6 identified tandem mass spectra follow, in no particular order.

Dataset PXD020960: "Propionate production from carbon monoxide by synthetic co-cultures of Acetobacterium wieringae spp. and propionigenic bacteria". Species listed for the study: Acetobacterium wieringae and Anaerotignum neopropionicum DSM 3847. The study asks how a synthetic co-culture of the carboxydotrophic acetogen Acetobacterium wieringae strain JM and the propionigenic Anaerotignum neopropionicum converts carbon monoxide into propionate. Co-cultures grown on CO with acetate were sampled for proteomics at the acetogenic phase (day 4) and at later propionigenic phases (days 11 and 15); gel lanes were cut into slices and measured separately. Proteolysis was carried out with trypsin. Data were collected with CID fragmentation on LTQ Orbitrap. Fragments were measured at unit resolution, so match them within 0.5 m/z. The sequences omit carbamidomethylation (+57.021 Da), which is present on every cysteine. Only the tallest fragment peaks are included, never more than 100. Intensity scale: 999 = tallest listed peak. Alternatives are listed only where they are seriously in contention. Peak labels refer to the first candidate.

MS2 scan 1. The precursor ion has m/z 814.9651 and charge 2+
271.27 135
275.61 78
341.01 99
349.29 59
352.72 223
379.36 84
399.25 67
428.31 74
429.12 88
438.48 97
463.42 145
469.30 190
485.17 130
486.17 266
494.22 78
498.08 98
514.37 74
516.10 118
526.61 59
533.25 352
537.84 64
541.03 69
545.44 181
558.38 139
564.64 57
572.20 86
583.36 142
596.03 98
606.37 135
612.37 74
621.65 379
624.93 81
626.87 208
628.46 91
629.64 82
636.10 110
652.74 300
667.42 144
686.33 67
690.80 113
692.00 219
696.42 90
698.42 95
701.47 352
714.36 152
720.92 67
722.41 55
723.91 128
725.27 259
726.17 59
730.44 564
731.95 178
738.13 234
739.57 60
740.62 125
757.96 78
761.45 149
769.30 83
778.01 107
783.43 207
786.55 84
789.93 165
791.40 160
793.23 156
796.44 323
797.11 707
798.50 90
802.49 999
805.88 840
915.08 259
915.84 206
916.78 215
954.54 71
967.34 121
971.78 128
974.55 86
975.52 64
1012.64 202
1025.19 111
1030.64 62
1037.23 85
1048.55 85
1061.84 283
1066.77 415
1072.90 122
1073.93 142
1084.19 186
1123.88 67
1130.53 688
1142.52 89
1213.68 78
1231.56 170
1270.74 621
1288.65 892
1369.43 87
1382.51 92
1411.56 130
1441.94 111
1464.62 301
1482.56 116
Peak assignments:
545.44 y5
686.33 a9
696.42 b9-18
701.47 y7
714.36 b9
720.92 y16-18^2+
802.49 y8
805.88 precursor-18^2+
1130.53 y12
1213.68 y13-18
1231.56 y13
1270.74 b15
1288.65 y14
Top candidate: VAGIGTGGTITGVGEVLK, probability 0.99
Explained intensity: 29%
Residues whose order the peaks leave open: V1-I4, G7-T9, G12-V13, G14-E15, V16-K18

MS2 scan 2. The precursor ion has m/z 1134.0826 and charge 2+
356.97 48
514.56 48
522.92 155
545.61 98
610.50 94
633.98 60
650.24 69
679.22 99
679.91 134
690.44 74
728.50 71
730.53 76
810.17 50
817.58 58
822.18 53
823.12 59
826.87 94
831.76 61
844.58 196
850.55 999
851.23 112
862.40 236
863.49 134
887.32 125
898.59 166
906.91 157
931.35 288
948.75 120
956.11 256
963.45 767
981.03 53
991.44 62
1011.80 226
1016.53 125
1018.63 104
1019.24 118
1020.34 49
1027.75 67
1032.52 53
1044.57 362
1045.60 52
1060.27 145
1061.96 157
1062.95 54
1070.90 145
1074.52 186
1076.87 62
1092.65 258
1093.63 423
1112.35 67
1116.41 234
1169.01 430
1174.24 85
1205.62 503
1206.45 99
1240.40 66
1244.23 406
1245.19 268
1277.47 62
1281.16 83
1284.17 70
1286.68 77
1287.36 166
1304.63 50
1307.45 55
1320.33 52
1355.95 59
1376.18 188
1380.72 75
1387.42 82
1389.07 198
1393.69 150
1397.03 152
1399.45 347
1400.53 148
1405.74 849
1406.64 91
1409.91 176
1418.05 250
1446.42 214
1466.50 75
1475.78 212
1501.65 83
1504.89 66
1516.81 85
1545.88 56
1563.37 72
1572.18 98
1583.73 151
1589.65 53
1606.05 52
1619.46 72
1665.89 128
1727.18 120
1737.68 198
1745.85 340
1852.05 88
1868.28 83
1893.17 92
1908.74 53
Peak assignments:
850.55 y8
862.40 b9
863.49 b9 13C
931.35 b10-18
963.45 y9
991.44 y19^2+
1044.57 b11-18
1045.60 b11-18 13C
1074.52 y10-18
1092.65 y10
1205.62 y11
1206.45 y11 13C
1286.68 b13-18
1304.63 b13
1405.74 y13
1406.64 y13 13C
1504.89 y14
1589.65 b16
1745.85 b18
Top candidate: DLGGGTFDVSILELGDGVFEVK, probability 0.99
Explained intensity: 35%
Residues whose order the peaks leave open: D1-G3, G4-D8, S10-I11, G15-D16, G17-V18, F19-K22

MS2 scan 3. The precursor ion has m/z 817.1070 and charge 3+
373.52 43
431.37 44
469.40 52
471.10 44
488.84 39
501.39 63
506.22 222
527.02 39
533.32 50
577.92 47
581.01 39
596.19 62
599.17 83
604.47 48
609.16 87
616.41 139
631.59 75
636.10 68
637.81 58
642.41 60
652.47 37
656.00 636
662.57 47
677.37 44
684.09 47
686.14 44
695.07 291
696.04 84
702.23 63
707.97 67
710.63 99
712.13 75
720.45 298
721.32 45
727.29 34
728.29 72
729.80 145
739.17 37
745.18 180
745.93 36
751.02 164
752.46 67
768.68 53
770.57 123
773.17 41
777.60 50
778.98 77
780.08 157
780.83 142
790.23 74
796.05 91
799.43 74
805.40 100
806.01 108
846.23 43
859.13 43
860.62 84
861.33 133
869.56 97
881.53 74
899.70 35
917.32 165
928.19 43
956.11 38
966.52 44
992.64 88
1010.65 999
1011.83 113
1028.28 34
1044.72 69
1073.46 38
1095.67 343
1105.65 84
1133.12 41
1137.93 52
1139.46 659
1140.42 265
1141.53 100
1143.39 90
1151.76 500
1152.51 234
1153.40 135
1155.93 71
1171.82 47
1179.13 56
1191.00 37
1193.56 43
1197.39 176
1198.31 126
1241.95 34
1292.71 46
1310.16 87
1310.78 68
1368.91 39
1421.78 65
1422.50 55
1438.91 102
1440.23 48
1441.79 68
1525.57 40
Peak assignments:
501.39 y4
596.19 b5
599.17 b11^2+ or y5-17
616.41 y5
656.00 b12^2+
677.37 b6-18
684.09 y12^2+
695.07 b6
696.04 b6 13C
720.45 b13^2+
861.33 b16^2+
917.32 b17^2+
992.64 y9-18 or y18-17^2+
1010.65 y9
1011.83 y9 13C
1044.72 y19^2+
1095.67 b20^2+
1139.46 y10
1140.42 y10 13C
1151.76 b21^2+
1197.39 b11
1198.31 b11 13C
Top candidate: TM(ox)LSFVTTDANIEPALLDQLLK, probability 0.99
Explained intensity: 49%
Residues whose order the peaks leave open: T1-L3, S4-F5, T7-A10, P14-L16, Q19-L20

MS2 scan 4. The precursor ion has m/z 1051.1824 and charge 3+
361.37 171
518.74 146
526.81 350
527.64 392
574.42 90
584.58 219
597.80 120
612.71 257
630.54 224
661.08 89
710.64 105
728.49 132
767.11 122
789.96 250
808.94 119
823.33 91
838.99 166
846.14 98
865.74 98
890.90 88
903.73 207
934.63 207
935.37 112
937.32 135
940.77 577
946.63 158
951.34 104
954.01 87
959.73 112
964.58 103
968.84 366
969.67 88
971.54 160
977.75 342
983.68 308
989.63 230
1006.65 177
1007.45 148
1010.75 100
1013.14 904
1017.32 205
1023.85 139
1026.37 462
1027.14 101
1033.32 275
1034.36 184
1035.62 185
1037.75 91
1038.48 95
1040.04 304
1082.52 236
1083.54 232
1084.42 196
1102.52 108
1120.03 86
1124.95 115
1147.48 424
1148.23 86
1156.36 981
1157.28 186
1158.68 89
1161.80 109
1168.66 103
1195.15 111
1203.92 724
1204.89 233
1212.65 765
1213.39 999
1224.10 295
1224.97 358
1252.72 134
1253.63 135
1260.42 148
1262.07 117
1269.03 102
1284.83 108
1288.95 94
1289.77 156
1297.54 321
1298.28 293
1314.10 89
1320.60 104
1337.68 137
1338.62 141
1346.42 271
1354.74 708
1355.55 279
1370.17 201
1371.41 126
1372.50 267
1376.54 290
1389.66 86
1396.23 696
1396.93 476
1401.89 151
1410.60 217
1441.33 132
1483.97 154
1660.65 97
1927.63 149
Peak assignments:
361.37 y3
728.49 b7
789.96 y15^2+
808.94 y22^3+
823.33 b8-18
865.74 y24^3+
903.73 y25^3+ or y17^2+
964.58 b17^2+
968.84 y18^2+
971.54 b9-17
1013.14 y28^3+
1026.37 y19^2+
1082.52 y20^2+
1156.36 y21^2+
1212.65 y22^2+
1252.72 b23-18^2+
1262.07 b23^2+
1269.03 y23^2+
1297.54 y24^2+
1320.60 y13-17
1337.68 y13
1338.62 b25^2+
1354.74 y25^2+
1396.23 b26^2+
Top candidate: DAEQNGIIFIDEIDKIIGN(deam)GNNHGPDVSR, probability 0.90
Explained intensity: 33%
Residues whose order the peaks leave open: A2-Q4, E12-D14, K15-I16, G18-H23, G24-P25, V27-R29

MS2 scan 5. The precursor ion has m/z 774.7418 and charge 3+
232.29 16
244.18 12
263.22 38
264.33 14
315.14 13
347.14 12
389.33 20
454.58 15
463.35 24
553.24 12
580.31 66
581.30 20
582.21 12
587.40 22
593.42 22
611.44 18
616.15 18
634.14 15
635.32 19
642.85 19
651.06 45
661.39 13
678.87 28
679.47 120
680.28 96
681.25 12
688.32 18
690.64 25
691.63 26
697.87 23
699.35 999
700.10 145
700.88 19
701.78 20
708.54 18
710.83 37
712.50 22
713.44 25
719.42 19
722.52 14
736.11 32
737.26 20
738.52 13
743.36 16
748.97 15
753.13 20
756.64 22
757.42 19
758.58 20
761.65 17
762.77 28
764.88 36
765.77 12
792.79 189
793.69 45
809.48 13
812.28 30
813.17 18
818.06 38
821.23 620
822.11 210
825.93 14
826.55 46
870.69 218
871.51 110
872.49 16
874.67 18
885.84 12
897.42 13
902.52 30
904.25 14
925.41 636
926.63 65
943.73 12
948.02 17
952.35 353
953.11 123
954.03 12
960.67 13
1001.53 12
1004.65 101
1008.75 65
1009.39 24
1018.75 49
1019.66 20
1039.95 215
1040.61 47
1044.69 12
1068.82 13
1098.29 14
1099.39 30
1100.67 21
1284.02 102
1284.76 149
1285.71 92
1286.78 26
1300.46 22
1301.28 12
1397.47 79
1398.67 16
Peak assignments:
463.35 b8^2+
651.06 y12^2+
699.35 y13^2+
710.83 b13^2+
713.44 b6
818.06 b15^2+
826.55 b7
902.52 y8
925.41 b8
1004.65 b18^2+
1039.95 b19^2+
1300.46 y12
1301.28 y12 13C
1397.47 y13
1398.67 y13 13C
Top candidate: NIHYGQIVPPSDVDVIM(ox)IAPK, probability 0.99
Explained intensity: 36%
Residues whose order the peaks leave open: N1-Q6, P10-V13, D14-V15, I16-I18, P20-K21

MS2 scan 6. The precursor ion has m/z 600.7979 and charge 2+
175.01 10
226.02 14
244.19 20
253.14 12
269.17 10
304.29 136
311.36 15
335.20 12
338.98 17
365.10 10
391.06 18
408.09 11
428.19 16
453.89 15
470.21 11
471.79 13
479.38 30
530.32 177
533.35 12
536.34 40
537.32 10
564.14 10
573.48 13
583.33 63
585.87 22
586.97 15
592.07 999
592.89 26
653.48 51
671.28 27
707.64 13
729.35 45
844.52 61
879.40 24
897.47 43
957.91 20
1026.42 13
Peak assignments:
304.29 y2
479.38 y8^2+
530.32 y4
536.34 y9^2+
592.07 precursor-18^2+
653.48 b6-18
671.28 b6
729.35 y6
844.52 y7
879.40 b8-18
897.47 b8
Top candidate: ENIDKAPEER, probability 0.99
Explained intensity: 80%
Residues whose order the peaks leave open: K5-A6, P7-E8, E9-R10